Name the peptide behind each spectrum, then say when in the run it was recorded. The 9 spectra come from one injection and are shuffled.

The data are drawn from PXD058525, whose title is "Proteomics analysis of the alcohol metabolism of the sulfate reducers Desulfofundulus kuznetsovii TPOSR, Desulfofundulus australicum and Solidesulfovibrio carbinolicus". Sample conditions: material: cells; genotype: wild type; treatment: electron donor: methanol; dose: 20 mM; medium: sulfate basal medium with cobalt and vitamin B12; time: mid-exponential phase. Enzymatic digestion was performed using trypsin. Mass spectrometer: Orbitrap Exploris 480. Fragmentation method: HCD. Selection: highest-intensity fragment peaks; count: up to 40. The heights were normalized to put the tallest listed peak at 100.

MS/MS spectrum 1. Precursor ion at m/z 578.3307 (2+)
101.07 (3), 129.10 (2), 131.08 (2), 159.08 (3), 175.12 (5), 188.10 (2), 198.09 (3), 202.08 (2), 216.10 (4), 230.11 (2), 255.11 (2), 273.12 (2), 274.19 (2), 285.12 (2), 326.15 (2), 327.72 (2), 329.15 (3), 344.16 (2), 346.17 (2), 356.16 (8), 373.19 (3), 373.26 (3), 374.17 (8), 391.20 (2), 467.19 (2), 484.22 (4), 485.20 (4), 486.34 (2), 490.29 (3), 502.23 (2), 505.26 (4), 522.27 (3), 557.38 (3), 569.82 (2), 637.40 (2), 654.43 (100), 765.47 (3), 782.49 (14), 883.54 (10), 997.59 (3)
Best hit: ASNTQPALVVR 0.99
Peak annotations: 654.43 y6, 782.49 y7, 883.54 y8, 374.17 b4, 356.16 b4-H2O, 175.12 y1, 216.10 NT internal, 484.22 b5-H2O, 485.20 b5-NH3, 159.08 b2, 373.26 y3, 765.47 y7-NH3, 557.38 y5, 198.09 NT-H2O internal, 997.59 y9, 490.29 y9-H2O²⁺, 101.07 imm. Q, 273.12 b3, 326.15 NTQ-H2O internal, 131.08 a2, 274.19 y2, 327.72 y6²⁺, 486.34 y4, 502.23 b5, 255.11 b3-H2O, 202.08 SN internal, 637.40 y6-NH3, 230.11 TQ internal, 188.10 NT-CO internal, 569.82 p-NH3²⁺, 346.17 a4, 344.16 NTQ internal
Retention time: 16.7 min

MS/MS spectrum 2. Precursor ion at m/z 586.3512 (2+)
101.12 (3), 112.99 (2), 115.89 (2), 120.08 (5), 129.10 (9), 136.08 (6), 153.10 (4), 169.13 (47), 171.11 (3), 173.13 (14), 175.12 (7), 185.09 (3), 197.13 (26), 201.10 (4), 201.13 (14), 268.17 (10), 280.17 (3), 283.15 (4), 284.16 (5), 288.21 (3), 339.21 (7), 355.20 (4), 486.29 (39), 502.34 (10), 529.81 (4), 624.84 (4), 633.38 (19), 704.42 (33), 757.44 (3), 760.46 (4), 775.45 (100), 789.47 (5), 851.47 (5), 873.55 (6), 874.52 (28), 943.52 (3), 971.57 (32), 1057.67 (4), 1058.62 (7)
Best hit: ISPVAAMTLLR 0.99
Peak annotations: 775.45 y7, 169.13 PV-CO internal, 486.29 y9²⁺, 704.42 y6, 971.57 y9, 874.52 y8, 197.13 PV internal, 633.38 y5, 173.13 a2, 201.13 b2, 268.17 PVA internal, 502.34 y4, 175.12 y1, 339.21 PVAA internal, 284.16 SPV internal, 529.81 y10²⁺, 757.44 y7-H2O, 280.17 b3-H2O, 288.21 y2, 185.09 SP internal, 171.11 VA internal
Retention time: 36.8 min

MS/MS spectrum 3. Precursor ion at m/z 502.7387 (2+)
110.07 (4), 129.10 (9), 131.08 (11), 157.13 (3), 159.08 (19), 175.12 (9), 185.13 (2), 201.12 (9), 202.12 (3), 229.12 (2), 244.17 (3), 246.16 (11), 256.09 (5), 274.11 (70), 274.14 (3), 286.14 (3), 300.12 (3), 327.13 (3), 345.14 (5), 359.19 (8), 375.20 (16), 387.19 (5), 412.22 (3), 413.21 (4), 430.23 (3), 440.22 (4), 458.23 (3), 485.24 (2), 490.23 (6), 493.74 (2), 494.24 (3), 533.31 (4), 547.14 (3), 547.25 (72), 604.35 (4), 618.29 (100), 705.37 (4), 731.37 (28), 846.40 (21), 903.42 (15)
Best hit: TGDLAGDEAR 0.99
Peak annotations: 618.29 y6, 547.25 y5, 274.11 b3, 731.37 y7, 846.40 y8, 159.08 b2, 375.20 y3, 903.42 y9, 246.16 y2, 131.08 a2, 175.12 y1, 201.12 DL-CO internal, 359.19 a4, 490.23 y4, 387.19 b4, 256.09 b3-H2O, 440.22 b5-H2O, 458.23 b5, 286.14 GDL internal, 157.13 LA-CO internal, 430.23 a5, 229.12 DL internal, 185.13 LA internal, 493.74 p-H2O²⁺
Retention time: 10.6 min

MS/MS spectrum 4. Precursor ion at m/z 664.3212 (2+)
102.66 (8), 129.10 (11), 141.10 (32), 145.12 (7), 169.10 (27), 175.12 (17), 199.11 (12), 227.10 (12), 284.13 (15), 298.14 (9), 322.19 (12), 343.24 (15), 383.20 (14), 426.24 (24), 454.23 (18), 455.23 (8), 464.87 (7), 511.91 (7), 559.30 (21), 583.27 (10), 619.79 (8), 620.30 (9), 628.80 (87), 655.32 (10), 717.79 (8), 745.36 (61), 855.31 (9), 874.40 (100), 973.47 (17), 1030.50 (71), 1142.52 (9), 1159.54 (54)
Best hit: APEGVEGEQGQAR 0.99
Peak annotations: 874.40 y8, 628.80 y12²⁺, 1030.50 y10, 745.36 y7, 1159.54 y11, 141.10 a2, 169.10 b2, 426.24 a5, 559.30 y5, 454.23 b5, 973.47 y9, 175.12 y1, 284.13 PEG internal, 383.20 PEGV internal, 227.10 PE internal, 199.11 PE-CO internal, 583.27 b6, 298.14 b3, 1142.52 y11-NH3
Retention time: 9.8 min

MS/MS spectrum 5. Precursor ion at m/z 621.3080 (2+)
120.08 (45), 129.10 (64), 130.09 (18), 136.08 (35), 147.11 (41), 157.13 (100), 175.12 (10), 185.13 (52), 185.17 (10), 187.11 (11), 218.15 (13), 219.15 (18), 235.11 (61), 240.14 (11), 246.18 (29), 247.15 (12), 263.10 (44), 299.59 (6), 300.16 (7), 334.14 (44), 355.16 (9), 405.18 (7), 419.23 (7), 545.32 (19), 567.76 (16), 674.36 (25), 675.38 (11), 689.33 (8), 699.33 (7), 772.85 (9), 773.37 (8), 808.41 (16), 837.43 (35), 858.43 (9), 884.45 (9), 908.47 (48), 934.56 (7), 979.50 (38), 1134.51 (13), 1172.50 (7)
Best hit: DFAAYEAWLR 0.99
Peak annotations: 235.11 a2, 908.47 y7, 120.08 imm. F, 334.14 b3, 263.10 b2, 979.50 y8, 837.43 y6, 136.08 imm. Y, 674.36 y5, 545.32 y4, 175.12 y1, 405.18 b4
Retention time: 42.2 min

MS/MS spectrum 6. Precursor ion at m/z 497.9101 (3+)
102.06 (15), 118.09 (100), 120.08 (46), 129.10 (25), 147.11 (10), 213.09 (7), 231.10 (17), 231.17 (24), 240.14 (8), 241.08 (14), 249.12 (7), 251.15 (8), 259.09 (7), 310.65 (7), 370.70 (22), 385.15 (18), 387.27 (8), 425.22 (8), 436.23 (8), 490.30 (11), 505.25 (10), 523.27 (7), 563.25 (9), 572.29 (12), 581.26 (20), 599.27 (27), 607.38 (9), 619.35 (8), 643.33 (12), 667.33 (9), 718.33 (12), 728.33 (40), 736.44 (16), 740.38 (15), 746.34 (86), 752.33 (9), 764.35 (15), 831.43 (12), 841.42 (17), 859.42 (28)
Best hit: HLAGGSDGGPAFFMK 0.99
Peak annotations: 120.08 imm. F, 129.10 y1-H2O, 370.70 y6²⁺, 740.38 y6, 572.29 y4, 643.33 y5, 147.11 y1, 505.25 b6-H2O, 752.33 b9, 425.22 y3, 251.15 b2, 436.23 b5, 523.27 b6, 310.65 b7-H2O²⁺
Retention time: 26.5 min

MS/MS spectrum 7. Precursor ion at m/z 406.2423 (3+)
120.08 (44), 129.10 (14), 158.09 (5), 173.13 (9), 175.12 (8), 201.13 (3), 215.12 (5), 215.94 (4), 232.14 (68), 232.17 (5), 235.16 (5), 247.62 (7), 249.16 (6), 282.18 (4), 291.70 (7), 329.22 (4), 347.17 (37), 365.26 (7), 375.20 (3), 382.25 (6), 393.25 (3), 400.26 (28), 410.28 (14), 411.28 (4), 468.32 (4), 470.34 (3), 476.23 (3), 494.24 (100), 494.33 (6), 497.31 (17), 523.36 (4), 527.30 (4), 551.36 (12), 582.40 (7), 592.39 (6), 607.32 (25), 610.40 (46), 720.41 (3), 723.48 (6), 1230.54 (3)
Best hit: SLKAPLIFDGR 0.99
Peak annotations: 494.24 y4, 232.14 y2, 610.40 b6, 120.08 imm. F, 347.17 y3, 400.26 b4, 607.32 y5, 497.31 b5, 410.28 LKAP internal, 173.13 a2, 175.12 y1, 582.40 a6, 247.62 y4²⁺, 723.48 b7, 249.16 b5²⁺, 592.39 b6-H2O, 382.25 b4-H2O, 158.09 y1-NH3, 215.12 y2-NH3, 329.22 b3, 282.18 APL internal, 476.23 y4-H2O, 720.41 y6, 201.13 b2
Retention time: 27.3 min

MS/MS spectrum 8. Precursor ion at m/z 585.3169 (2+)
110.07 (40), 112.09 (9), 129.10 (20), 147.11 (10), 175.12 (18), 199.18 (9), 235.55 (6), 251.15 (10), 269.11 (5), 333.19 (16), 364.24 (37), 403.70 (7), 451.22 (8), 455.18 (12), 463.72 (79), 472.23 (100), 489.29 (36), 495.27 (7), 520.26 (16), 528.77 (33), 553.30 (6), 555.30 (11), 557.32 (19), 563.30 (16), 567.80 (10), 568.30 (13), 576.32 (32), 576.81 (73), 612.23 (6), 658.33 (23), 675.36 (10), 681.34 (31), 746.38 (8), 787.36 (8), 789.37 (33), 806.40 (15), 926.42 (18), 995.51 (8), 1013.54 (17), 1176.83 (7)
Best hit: ILHMADRTGR 0.99
Peak annotations: 472.23 y8²⁺, 463.72 y8-NH3²⁺, 576.81 p-NH3²⁺, 110.07 imm. H, 364.24 b3, 489.29 y4, 528.77 y9²⁺, 789.37 y7-NH3, 576.32 p-H2O²⁺, 681.34 b6, 658.33 y6-NH3, 175.12 y1, 926.42 y8-NH3, 333.19 y3, 520.26 y9-NH3²⁺, 806.40 y7, 251.15 LH internal, 675.36 y6, 199.18 a2, 112.09 imm. R-NH3, 995.51 b9, 495.27 b4, 403.70 y7²⁺, 269.11 HM internal
Retention time: 11.1 min

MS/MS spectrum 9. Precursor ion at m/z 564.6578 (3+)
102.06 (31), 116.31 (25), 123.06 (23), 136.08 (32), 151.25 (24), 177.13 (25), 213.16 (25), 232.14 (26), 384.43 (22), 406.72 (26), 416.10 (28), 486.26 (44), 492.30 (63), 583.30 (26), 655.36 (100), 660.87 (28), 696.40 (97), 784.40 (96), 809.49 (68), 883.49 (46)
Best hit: KEDIPLLVEYFLGR 0.90
Peak annotations: 655.36 y5, 696.40 b6, 784.40 y6, 809.49 b7, 492.30 y4, 486.26 b4, 136.08 imm. Y, 102.06 imm. E, 232.14 y2, 213.16 LV internal
Retention time: 51.5 min